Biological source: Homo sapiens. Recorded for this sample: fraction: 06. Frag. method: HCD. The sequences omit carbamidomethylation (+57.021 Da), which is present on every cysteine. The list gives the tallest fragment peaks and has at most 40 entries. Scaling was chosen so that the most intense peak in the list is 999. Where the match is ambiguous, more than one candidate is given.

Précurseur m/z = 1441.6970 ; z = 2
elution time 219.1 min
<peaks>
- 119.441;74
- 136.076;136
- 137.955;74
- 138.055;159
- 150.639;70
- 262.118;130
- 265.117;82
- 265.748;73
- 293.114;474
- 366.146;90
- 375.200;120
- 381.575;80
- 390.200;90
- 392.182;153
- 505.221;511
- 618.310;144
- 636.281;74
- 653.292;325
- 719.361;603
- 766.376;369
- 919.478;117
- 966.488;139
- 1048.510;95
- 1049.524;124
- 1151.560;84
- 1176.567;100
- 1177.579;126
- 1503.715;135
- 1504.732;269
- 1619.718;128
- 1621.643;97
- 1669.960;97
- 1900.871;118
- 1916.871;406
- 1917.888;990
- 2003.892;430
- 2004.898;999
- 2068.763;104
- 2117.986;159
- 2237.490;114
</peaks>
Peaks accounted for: y3 +NEK 390.200; y4 +D 505.221; y5 +I 618.310; y6 +T 719.361; y8 +TV 919.478; y9 +E 1048.510; y10 +Q 1176.567; y14 1503.715; y18 1916.871; y19 +S 2003.892; b2 +YE 293.114; b3 +V 392.182; b5 +FN 653.292; b6 +I 766.376; b8 +IS 966.488; a2 265.117; internal FN 262.118; internal FNI 375.200; immonium Y 136.076; y10 isotope 1177.579; y19 isotope 2004.898
Putative IDs:
1) YEVFNIISPSNN(+0.98)GGNVQETVTIDNEK	80%
2) YEVFNIISPSN(+0.98)NGGNVQETVTIDNEK	10%
3) YEVFNIISPSNNGGN(+0.98)VQETVTIDNEK	5%
Source protein: Gastrokine-2 (GKN2, Q86XP6); Residues: 21-46